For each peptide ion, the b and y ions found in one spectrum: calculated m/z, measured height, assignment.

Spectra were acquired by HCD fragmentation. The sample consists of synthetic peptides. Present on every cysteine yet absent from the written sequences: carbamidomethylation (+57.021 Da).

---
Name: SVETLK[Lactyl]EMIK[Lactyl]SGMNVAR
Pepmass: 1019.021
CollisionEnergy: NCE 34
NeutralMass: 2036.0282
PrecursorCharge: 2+
productMz: [175.119, 187.108, 246.156, 316.150, 345.224, 417.198, 459.267, 530.282, 590.308, 647.329, 730.398, 734.361, 859.441, 934.477, 1047.562, 1178.602, 1307.645, 1507.761, 1620.845]
rel: [988, 480, 293, 209, 103, 339, 231, 66, 115, 375, 85, 980, 78, 1000, 559, 542, 789, 362, 126]
ion: ["y1", "b2", "y2", "b3", "y3", "b4", "y4", "b5", "y5", "y6", "b6", "y7", "b7", "y8", "y9", "y10", "y11", "y12", "y13"]

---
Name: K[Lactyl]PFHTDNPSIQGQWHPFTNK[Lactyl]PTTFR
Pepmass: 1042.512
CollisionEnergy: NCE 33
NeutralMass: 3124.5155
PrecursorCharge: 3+
productMz: [175.119, 298.176, 445.245, 582.303, 621.336, 798.378, 821.452, 912.421, 935.495, 1036.542, 1096.506, 1183.611, 1209.590, 1222.093, 1280.663, 1394.670, 1417.722, 1522.729]
rel: [119, 56, 129, 64, 121, 76, 59, 126, 47, 119, 38, 82, 71, 41, 1000, 76, 150, 63]
ion: ["y1", "b2", "b3", "b4", "y5", "b6", "y6", "b7", "y7", "y8", "b9", "y9", "b10", "y20++", "y10", "b12", "y11", "b13"]

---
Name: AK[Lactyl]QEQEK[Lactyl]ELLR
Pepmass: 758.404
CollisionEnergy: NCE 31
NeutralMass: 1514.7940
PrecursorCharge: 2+
productMz: [175.119, 272.160, 288.203, 400.219, 401.287, 430.248, 529.262, 530.330, 558.264, 622.828, 657.320, 671.348, 722.886, 730.446, 786.363, 859.488, 986.479, 987.547, 1115.521, 1116.589, 1228.606, 1244.648, 1444.764]
rel: [592, 1000, 235, 230, 164, 14, 66, 152, 22, 15, 14, 8, 75, 264, 11, 254, 13, 314, 1, 452, 124, 520, 3]
ion: ["y1", "b2", "y2", "b3", "y3", "y6++", "b4", "y4", "b8++", "y9++", "b5", "b10++", "y10++", "y5", "b6", "y6", "b7", "y7", "b8", "y8", "b9", "y9", "y10"]

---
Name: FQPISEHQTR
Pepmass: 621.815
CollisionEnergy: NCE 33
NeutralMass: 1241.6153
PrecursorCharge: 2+
productMz: [175.119, 276.134, 276.167, 373.187, 379.183, 404.225, 435.725, 484.251, 541.284, 670.327, 757.359, 870.443, 967.496]
rel: [29, 174, 13, 8, 38, 30, 35, 368, 99, 42, 351, 87, 1000]
ion: ["y1", "b2", "y2", "b3", "y6++", "y3", "y7++", "y8++", "y4", "y5", "y6", "y7", "y8"]

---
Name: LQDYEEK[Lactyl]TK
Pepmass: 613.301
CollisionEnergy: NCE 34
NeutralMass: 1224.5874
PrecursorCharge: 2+
productMz: [147.113, 242.150, 248.160, 357.177, 435.216, 448.277, 520.240, 556.759, 577.319, 706.362, 778.325, 869.425, 984.452, 1112.511]
rel: [56, 267, 118, 120, 15, 266, 5, 8, 249, 248, 3, 325, 1000, 92]
ion: ["y1", "b2", "y2", "b3", "y6++", "y3", "b4", "y8++", "y4", "y5", "b6", "y6", "y7", "y8"]

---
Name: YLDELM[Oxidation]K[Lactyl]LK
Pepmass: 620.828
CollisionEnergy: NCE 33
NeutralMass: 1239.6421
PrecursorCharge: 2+
productMz: [147.113, 260.197, 277.155, 392.182, 460.313, 607.348, 720.432, 849.475, 964.502, 1077.586]
rel: [313, 1000, 19, 13, 21, 30, 27, 21, 127, 37]
ion: ["y1", "y2", "b2", "b3", "y3", "y4", "y5", "y6", "y7", "y8"]

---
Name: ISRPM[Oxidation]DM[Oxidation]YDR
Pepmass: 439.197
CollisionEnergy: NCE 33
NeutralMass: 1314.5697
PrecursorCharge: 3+
productMz: [175.119, 201.123, 290.146, 357.224, 453.209, 480.184, 558.234, 600.245, 601.750, 715.272, 716.340, 959.360]
rel: [1000, 54, 136, 76, 282, 105, 54, 136, 873, 69, 101, 89]
ion: ["y1", "b2", "y2", "b3", "y3", "y7++", "y8++", "y4", "y9++", "y5", "b6", "y7"]

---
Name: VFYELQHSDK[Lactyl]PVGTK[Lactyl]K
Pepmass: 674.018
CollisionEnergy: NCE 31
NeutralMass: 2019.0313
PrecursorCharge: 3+
productMz: [147.113, 247.144, 347.229, 351.213, 410.207, 448.277, 451.271, 505.298, 560.259, 604.366, 620.830, 660.317, 684.859, 701.419, 741.402, 805.923, 887.455, 901.535, 917.452, 960.989, 1016.562, 1103.594, 1119.510, 1240.653, 1319.627, 1368.712, 1416.679, 1481.796]
rel: [280, 1000, 285, 228, 79, 175, 36, 690, 9, 146, 280, 6, 73, 984, 234, 422, 897, 280, 36, 309, 40, 299, 12, 322, 25, 14, 39, 3]
ion: ["y1", "b2", "y2", "y6++", "b3", "y3", "y7++", "y4", "b9++", "y5", "y10++", "b10++", "y11++", "y6", "y12++", "y13++", "y14++", "y7", "b7", "y15++", "y8", "y9", "b9", "y10", "b10", "y11", "b11", "y12"]

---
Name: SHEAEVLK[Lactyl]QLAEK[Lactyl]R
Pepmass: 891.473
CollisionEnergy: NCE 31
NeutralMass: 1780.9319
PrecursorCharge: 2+
productMz: [175.119, 225.098, 354.141, 375.235, 425.178, 504.278, 554.221, 575.315, 653.289, 688.399, 704.359, 714.906, 766.373, 779.428, 816.457, 847.957, 966.489, 1016.573, 1094.548, 1129.658, 1207.632, 1228.726, 1278.669, 1357.769, 1407.711, 1428.806, 1557.848]
rel: [417, 1000, 508, 276, 196, 129, 338, 192, 473, 160, 47, 107, 176, 59, 287, 62, 118, 374, 22, 265, 76, 215, 79, 86, 34, 215, 203]
ion: ["y1", "b2", "b3", "y2", "b4", "y3", "b5", "y4", "b6", "y5", "b12++", "y11++", "b7", "y12++", "y6", "y13++", "b8", "y7", "b9", "y8", "b10", "y9", "b11", "y10", "b12", "y11", "y12"]

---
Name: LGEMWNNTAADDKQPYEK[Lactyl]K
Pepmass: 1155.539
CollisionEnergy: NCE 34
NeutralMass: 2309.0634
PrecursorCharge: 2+
productMz: [147.113, 171.113, 300.155, 347.229, 431.196, 476.271, 617.275, 639.335, 731.318, 736.388, 864.446, 992.541, 1107.568, 1222.595, 1293.632, 1364.669, 1465.717, 1574.690]
rel: [59, 92, 351, 499, 159, 96, 60, 72, 55, 1000, 76, 104, 136, 100, 118, 184, 137, 64]
ion: ["y1", "b2", "b3", "y2", "b4", "y3", "b5", "y4", "b6", "y5", "y6", "y7", "y8", "y9", "y10", "y11", "y12", "b14"]